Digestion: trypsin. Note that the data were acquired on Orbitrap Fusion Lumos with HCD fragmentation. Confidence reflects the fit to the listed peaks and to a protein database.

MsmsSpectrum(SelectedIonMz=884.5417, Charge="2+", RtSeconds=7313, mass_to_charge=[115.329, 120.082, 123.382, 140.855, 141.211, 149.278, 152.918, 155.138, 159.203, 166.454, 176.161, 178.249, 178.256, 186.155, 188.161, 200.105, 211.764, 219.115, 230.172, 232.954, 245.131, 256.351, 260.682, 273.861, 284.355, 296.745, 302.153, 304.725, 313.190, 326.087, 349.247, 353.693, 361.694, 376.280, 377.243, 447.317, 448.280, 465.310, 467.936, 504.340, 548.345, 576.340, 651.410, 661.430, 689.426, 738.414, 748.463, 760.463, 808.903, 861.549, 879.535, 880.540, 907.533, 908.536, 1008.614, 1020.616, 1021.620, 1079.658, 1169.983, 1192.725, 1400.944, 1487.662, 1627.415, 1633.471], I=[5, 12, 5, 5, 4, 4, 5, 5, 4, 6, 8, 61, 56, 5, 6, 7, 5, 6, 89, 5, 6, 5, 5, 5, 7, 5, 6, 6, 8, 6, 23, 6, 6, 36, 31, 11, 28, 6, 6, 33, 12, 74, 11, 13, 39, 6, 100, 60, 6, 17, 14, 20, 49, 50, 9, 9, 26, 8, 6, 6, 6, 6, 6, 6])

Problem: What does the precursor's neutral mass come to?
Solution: Multiplying (m/z − 1.00728) by 2 gives a neutral mass of 1767.069 Da.

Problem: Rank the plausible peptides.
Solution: [TMT6plex]-FAQLAFIPFGAK[TMT6plex]
Estimated confidence: 0.99

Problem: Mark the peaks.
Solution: {"immonium F": 120.082, "internal-AQ": 200.105, "internal-AF": 219.115, "tag ion": 230.172, "internal-PF": 245.131, "internal-PFG": 302.153, "internal-AQL": 313.190, "a1": 349.247, "y1": 376.280, "b1": 377.243, "y2": 447.317, "b2": 448.280, "y3": 504.340, "a3": 548.345, "b3": 576.340, "y4": 651.410, "a4": 661.430, "b4": 689.426, "y5": 748.463, "b5": 760.463, "y6": 861.549, "a6": 879.535, "b6": 907.533, "b6 isotope": 908.536, "y7": 1008.614, "b7": 1020.616, "y8": 1079.658}

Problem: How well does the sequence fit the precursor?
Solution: Using the theoretical m/z of 884.5317, one obtains an error of +11.3 ppm.

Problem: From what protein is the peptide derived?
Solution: Inner membrane component domain-containing protein (Dhaf_2585, B8FVA3), residues 107 to 118.

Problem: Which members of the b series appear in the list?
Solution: b1, b2, b3, b4, b5, b6 and b7.